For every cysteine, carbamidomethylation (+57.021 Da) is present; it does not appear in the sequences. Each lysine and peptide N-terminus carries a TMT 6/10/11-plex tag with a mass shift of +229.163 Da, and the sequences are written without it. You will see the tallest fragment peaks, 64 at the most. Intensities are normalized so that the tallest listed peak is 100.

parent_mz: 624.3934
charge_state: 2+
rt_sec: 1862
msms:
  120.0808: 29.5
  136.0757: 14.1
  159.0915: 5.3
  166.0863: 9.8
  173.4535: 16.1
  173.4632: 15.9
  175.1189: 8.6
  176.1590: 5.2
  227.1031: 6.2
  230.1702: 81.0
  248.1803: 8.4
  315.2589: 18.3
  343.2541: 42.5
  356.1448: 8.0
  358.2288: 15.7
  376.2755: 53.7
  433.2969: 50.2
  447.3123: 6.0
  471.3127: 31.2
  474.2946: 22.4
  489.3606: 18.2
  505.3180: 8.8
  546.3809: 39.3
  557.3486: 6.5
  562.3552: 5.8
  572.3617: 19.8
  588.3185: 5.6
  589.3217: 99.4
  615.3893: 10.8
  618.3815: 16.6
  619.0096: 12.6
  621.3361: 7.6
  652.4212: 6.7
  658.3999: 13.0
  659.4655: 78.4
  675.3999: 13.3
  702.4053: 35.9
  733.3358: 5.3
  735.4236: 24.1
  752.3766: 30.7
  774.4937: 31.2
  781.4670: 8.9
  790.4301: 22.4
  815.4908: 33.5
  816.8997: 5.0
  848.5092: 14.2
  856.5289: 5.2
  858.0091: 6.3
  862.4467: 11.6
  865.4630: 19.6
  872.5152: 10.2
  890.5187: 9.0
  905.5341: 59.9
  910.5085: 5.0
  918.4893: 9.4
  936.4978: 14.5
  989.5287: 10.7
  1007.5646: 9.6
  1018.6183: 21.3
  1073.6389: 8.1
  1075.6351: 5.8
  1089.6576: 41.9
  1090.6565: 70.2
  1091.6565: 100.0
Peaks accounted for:
589.3217	b3
230.1702	cleaved tag
659.4655	y4
905.5341	y6
376.2755	y1
433.2969	y2
343.2541	b1
546.3809	y3
702.4053	b4
815.4908	b5
774.4937	y5
474.2946	b2
315.2589	a1
615.3893	parent-18(2+)
872.5152	b6
Peptide matches:
  LMDIIGK	0.99
Mods: only the fixed ones
Elemental formula: C51[13C]8H104N10[15N]2O14S
Monoisotopic mass: 1246.7725 Da
Matched intensity: 46%
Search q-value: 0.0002
Measured neutral mass: 1246.772 Da

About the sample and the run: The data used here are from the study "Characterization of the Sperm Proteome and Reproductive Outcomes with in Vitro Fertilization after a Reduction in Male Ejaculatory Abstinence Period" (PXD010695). The sample originates from Homo sapiens. Experimental condition: material: sperm from semen; clinical group: normal. Digested with trypsin. Acquired on Orbitrap Fusion with HCD.